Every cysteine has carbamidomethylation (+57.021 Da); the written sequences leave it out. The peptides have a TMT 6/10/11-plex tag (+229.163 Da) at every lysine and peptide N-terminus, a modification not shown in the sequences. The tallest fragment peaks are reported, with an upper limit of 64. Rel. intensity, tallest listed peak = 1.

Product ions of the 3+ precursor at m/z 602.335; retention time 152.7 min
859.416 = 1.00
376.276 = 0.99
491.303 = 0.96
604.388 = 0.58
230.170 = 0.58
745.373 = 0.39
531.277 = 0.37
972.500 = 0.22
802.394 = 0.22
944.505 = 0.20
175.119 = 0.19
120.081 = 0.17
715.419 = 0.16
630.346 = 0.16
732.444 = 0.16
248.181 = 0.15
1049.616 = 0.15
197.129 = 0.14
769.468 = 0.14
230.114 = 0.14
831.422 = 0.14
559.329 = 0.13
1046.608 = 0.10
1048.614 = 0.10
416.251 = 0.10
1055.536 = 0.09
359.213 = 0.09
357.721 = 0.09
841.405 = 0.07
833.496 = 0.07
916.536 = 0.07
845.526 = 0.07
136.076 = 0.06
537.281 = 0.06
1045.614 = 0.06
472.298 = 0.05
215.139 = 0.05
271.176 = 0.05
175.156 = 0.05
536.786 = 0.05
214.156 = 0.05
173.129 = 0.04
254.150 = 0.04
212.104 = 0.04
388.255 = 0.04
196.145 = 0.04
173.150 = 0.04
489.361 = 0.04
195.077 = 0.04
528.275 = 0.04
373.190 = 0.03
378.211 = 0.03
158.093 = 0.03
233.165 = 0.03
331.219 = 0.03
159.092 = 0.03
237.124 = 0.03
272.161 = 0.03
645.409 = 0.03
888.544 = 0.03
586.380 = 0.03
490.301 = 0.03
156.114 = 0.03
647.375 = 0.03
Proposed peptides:
1) WDVDGGLTQIDK 99%
Mods: only the fixed ones
Formula: C75[13C]8H131N17[15N]2O25
Calculated monoisotopic mass: 1803.9773 Da
Intensity explained: 75%
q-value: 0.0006
Protein: 26S proteasome non-ATPase regulatory subunit 2 (PSMD2, Q13200)
Protein positions: 420-431
Species: Homo sapiens
Residues whose order the peaks leave open: none
Assigned peaks: W immonium 159.092 | int LT-H2O 197.129 | int TQ-H2O 212.104 | int LT 215.139 | int TQ 230.114 | cleaved tag 230.170 | int GLT-H2O 254.150 | int GLT 272.161 | y4-H2O²⁺ 357.721 | y1 376.276 | a1 388.255 | b1 416.251 | y2 491.303 | b2 531.277 | y3-H2O 586.380 | y3 604.388 | b3 630.346 | y4-NH3 715.419 | y4 732.444 | b4 745.373 | b5 802.394 | a6 831.422 | y5 833.496 | b6-H2O 841.405 | b6 859.416 | a7 944.505 | b7 972.500 | b8-H2O 1055.536

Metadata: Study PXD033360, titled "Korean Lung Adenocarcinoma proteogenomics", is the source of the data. Taxonomy: Homo sapiens. Sample conditions: material: lung tissue; clinical group: never-smoker lung adenocarcinoma without EGFR or ALK alteration; extract: tryptic peptides, high-pH reversed-phase fraction, global proteome; fraction: 10. Digestion was done with trypsin. The mass spectrometer used was Q Exactive, with HCD as the fragmentation method.